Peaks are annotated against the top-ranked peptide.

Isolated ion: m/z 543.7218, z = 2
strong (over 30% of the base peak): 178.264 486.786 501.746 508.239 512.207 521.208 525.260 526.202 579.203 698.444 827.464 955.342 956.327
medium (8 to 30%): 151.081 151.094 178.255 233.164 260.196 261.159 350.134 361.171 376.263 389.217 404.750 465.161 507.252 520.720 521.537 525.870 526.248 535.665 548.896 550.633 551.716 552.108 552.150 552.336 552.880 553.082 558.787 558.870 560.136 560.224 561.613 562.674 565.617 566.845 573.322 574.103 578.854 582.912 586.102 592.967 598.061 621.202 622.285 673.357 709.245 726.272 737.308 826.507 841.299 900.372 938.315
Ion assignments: 955.342 b8; 508.239 y4; 579.203 b5; 938.315 b8-NH3; 726.272 b6; 361.171 y3; 841.299 b7; 900.372 y7; 737.308 y6; 709.245 b6-NH3; 350.134 b3; 465.161 b4; 622.285 y5
Best hit: DAYDNFDNI
Probability correct: 0.99
Could also be: none
Molecular formula: C47H63N11O19
Calculated monoisotopic mass: 1085.4302 Da
Precursor error: -1.0 ppm
Explained intensity: 22%
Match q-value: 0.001
Observed mass: 1085.429 Da
Residues whose order the peaks leave open: D1-A2

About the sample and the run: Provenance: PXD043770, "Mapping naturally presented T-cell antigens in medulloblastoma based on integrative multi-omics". The sample is from Homo sapiens. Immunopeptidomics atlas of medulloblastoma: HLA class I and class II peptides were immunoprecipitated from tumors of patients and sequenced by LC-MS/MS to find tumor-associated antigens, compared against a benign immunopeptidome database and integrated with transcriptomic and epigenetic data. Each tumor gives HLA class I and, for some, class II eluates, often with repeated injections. The sample: material: brain tumor tissue; clinical group: medulloblastoma; extract: HLA class I immunoprecipitation (W6/32). Data were acquired on peptides that had not been treated with a protease. Measured on Orbitrap Fusion Lumos (CID).